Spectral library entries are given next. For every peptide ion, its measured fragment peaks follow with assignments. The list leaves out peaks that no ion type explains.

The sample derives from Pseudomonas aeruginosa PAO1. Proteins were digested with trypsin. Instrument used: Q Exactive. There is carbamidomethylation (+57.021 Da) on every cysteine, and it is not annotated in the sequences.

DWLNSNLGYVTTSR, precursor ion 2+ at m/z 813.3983
159.09   9 (imm W)
175.12   16 (y1)
274.12   78 (a2)
284.10   18 (b2-18)
302.11   100 (b2)
464.25   16 (y4)
563.31   15 (y5)
726.38   17 (y6)
783.40   73 (y7)
896.49   33 (y8)
1010.52   20 (y9)
1097.56   58 (y10)
1194.57   17 (y11-17)
1211.60   83 (y11)
1324.67   30 (y12)
Est. probability: 99%